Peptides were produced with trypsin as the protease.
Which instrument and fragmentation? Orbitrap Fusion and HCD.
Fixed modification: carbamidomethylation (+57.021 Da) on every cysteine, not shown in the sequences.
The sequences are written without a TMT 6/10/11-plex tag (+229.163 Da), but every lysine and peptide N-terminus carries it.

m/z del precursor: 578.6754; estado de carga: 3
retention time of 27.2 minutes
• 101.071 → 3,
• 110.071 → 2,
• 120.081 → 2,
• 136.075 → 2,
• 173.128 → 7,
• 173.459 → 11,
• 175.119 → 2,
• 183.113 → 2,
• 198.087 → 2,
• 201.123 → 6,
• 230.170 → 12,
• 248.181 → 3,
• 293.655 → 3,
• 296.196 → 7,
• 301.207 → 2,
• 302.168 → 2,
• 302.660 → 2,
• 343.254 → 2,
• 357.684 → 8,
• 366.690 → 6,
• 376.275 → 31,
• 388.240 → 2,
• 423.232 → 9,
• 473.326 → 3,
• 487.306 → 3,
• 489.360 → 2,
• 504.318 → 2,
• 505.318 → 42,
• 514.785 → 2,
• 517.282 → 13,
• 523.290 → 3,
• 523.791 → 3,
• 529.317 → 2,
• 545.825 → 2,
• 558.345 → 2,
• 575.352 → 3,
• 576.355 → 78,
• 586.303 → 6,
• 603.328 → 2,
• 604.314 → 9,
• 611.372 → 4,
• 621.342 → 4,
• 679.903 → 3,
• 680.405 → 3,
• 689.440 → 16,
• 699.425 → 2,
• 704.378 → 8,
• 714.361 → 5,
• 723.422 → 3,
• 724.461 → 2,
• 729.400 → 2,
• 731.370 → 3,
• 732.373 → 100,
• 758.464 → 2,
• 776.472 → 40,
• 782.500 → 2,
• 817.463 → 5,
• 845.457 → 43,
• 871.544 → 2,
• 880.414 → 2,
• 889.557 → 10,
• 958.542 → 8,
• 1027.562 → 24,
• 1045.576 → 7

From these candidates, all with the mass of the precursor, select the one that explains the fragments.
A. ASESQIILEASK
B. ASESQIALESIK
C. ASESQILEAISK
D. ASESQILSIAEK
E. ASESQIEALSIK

ASESQILSIAEK, labeled D. A count of matched b and y ions gives 10 for A, 9 for B, 10 for C, 14 for D and 9 for E.

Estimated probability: 99%
What each peak is:
mz,ion
376.275,y1
505.318,y2
576.355,y3
689.440,y4
776.472,y5
889.557,y6
301.207,b1
388.240,b2
517.282,b3
604.314,b4
732.373,b5
845.457,b6
958.542,b7
1045.576,b8
487.306,y2-H2O
558.345,y3-H2O
758.464,y5-H2O
871.544,y6-H2O
586.303,b4-H2O
714.361,b5-H2O
1027.562,b8-H2O
704.378,a5
817.463,a6
173.128,internal-LS-CO
183.113,internal-LS-H2O
201.123,internal-LS
101.071,imm Q
230.170,intact tag